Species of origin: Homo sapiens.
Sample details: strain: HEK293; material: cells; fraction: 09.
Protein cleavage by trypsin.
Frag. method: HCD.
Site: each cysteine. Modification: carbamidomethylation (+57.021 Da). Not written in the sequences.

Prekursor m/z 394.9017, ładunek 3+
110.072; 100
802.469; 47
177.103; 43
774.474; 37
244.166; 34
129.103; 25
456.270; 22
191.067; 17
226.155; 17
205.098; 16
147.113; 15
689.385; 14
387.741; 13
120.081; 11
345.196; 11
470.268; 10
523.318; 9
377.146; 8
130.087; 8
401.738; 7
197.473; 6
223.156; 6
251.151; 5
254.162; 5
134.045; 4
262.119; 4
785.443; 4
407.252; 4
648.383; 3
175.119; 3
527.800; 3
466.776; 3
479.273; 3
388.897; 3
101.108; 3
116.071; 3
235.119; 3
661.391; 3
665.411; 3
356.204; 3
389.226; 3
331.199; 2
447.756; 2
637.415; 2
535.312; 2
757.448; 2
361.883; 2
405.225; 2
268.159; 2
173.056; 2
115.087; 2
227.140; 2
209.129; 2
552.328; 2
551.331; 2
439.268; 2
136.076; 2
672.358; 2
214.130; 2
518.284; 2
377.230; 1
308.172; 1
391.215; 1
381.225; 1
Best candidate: HLRQPGIHPK
Match confidence: almost certain, 99%
Lower-ranked matches: none
PTMs: none
Elemental formula: C53H87N19O12
Intensity explained: 66%
Bond coverage: 9 of 9
Source protein: Histone RNA hairpin-binding protein (SLBP, Q14493)
Measured neutral mass: 1181.683 Da
Stretches of unproven order: none
Labelled peaks: 110.072 = H immonium | 802.469 = b7 | 774.474 = a7 | 244.166 = y2 | 129.103 = y1-H2O | 226.155 = y2-H2O | 147.113 = y1 | 689.385 = b6 | 345.196 = b6 2+ | 470.268 = b8 2+ | 523.318 = y9 2+ | 130.087 = y1-NH3 | 401.738 = b7 2+ | 223.156 = a2 | 251.151 = b2 | 785.443 = b7-NH3 | 407.252 = b3 | 648.383 = y6 | 466.776 = y8 2+ | 388.897 = precursor-H2O 3+ | 101.108 = K immonium | 235.119 = internal HP | 661.391 = a6 | 389.226 = precursor-NH3 3+ | 535.312 = b4 | 405.225 = internal PGIH | 268.159 = b4 2+ | 227.140 = y2-NH3 | 551.331 = y5 | 672.358 = b6-NH3 | 518.284 = b4-NH3 | 308.172 = b5-NH3 2+ | 381.225 = y3